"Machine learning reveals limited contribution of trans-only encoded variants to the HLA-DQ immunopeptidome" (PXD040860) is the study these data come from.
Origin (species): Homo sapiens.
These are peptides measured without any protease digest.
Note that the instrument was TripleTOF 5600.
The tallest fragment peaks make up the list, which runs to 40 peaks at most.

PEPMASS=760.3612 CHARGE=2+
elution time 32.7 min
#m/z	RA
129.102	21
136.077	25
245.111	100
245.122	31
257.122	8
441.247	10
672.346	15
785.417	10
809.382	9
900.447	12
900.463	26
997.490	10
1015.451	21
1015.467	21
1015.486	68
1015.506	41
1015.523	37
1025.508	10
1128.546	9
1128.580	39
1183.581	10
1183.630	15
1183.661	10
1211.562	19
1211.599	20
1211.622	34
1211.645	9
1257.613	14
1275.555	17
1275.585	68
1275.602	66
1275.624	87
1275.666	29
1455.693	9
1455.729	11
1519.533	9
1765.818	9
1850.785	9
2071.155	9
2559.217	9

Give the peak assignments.
245.111 y2; 672.346 b5; 785.417 b6; 900.463 b7; 997.490 b8-H2O; 1015.486 b8; 1128.580 b9; 1211.599 b10-CH4SO; 1257.613 b10-H2O; 1275.602 b10

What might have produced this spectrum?
RELSWLDDLM[Oxidation]PE [99%]